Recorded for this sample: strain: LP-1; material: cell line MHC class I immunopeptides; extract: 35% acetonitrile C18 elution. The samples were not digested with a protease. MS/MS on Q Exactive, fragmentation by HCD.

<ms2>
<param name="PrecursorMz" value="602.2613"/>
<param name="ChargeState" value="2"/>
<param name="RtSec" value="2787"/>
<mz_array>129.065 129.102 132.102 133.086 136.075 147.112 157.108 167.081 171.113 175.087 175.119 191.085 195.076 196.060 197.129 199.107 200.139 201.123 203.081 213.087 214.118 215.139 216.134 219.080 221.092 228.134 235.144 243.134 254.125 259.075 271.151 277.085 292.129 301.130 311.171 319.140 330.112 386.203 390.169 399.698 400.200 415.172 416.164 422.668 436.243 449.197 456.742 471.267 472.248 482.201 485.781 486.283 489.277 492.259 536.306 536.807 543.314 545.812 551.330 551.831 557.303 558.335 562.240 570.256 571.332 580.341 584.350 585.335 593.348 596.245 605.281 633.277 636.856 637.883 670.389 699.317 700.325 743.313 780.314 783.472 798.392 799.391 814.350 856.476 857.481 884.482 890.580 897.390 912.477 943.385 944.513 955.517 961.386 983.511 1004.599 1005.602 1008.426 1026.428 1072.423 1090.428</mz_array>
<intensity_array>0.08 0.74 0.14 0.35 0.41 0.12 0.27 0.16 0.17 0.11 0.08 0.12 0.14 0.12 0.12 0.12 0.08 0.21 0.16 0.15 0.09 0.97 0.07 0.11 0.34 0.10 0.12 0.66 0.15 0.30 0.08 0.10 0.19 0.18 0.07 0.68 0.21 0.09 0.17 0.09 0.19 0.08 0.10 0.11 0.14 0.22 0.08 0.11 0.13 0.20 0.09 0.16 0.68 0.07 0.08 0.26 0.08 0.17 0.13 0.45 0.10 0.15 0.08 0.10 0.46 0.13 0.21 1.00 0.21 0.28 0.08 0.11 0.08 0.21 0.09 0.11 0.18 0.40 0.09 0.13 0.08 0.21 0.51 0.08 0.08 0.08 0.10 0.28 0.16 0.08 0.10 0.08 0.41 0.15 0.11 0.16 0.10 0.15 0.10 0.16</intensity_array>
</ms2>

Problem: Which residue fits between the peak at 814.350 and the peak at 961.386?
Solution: The two peaks differ by 147.036; this matches methionine (M) with oxidation, residue mass 147.035.

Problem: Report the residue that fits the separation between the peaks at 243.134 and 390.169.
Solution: A difference of 147.035 is observed; it matches methionine (M) with oxidation, residue mass 147.035.

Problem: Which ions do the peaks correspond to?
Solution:
- 319.14: y2 +HY
- 482.20: y3 +Y
- 596.25: y4 +N
- 743.31: y5 +F
- 814.35: y6 +A
- 961.39: y7 +M(ox)
- 1090.43: y8 +E
- 243.13: b2 +IE
- 390.17: b3 +M(ox)
- 301.13: y2-H2O
- 897.39: y7-CH4SO
- 1026.43: y8-CH4SO
- 1072.42: y8-H2O
- 215.14: a2
- 570.26: precursor-CH4SO(2+)
- 415.17: internal-NYH
- 562.24: internal-FNYH
- 136.08: immonium Y

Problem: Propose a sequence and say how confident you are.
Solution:
  IEM(ox)AFNYHY (firm)